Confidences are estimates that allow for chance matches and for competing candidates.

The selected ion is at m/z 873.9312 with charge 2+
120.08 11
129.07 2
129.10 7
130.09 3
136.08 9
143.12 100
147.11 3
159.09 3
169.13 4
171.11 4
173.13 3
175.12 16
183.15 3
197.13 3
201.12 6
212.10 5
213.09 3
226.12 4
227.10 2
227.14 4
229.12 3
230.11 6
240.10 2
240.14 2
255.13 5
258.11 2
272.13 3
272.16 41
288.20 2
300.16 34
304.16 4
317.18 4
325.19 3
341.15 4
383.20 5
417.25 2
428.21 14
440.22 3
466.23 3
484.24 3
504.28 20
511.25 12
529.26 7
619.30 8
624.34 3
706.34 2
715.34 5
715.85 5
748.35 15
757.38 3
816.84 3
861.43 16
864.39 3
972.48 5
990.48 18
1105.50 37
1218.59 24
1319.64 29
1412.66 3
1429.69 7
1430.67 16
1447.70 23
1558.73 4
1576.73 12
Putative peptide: (cam)-LEQTLDELEDSLER - moderate
Matched peaks: y1 175.12; y2 304.16; y3 417.25; y4 504.28; y5 619.30; y6 748.35; y7 861.43; y8 990.48; y9 1105.50; y10 1218.59; y11 1319.64; y12 1447.70; y13 1576.73; b1 171.11; b2 300.16; b3 428.21; b4 529.26; b6 757.38; y12-H2O 1429.69; y12-NH3 1430.67; y12-H2O(2+) 715.34; y13-H2O 1558.73; b4-H2O 511.25; b5-H2O 624.34; a1 143.12; a2 272.16; int. SL-CO 173.13; int. SL 201.12; int. QT-H2O 212.10; int. LD 229.12; int. QT 230.11; int. EQ-H2O 240.10; int. EQ 258.11; y12-H2O(2+) 13C 715.85

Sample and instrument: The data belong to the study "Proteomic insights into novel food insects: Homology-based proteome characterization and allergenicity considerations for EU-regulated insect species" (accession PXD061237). Experimental condition: material: dried whole insect powder. The proteins had been digested by trypsin. Data were collected on Q Exactive HF.